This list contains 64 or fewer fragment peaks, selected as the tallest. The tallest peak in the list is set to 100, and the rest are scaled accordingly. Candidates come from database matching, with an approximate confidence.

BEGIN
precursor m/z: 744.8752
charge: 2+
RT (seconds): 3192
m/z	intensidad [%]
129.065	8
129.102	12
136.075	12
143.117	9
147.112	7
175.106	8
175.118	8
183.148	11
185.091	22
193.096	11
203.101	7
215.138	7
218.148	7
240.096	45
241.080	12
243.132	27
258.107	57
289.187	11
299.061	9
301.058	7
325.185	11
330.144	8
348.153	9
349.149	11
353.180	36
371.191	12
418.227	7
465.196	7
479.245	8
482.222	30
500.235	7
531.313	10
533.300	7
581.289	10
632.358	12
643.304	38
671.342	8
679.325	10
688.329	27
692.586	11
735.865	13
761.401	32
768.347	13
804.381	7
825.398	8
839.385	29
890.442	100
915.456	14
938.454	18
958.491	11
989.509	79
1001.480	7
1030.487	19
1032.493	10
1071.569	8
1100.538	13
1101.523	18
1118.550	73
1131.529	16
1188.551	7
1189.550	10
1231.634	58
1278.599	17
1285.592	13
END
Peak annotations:
- 147.112: y(1)+
- 218.148: y(2)+
- 289.187: y(3)+
- 418.227: y(4)+
- 531.313: y(5)+
- 632.358: y(6)+
- 761.401: y(7)+
- 890.442: y(8)+
- 989.509: y(9)+
- 1118.550: y(10)+
- 1231.634: y(11)+
- 258.107: b(2)+
- 371.191: b(3)+
- 500.235: b(4)+
- 129.102: y(1)-H2O+
- 1100.538: y(10)-H2O+
- 1101.523: y(10)-NH3+
- 671.342: y(12)-H2O++
- 240.096: b(2)-H2O+
- 241.080: b(2)-NH3+
- 353.180: b(3)-H2O+
- 482.222: b(4)-H2O+
- 581.289: b(5)-H2O+
- 735.865: prec-H2O++
- 215.138: TI internal
- 243.132: IE internal
Putative IDs: {"EQIEVEETIEAAK": "99%"}
Modifications: none; Elemental formula: C63H105N15O26; Calculated mass: 1487.7355 Da; Precursor mass error: +0.2 ppm; Explained intensity: 60%; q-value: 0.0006; Protein match: Neurofilament light polypeptide (NEFL, P07196); Measured neutral mass: 1487.736 Da

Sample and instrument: Taxonomy: Homo sapiens. Exploratory study of the proteome of neuromelanin granules and the surrounding substantia nigra tissue, isolated by laser microdissection from post-mortem brains of dementia with Lewy bodies cases and healthy controls. Global label-free data-dependent proteomics was validated by targeted parallel reaction monitoring. The digestion used trypsin. MS instrument: Orbitrap Fusion Lumos | fragmentation: HCD.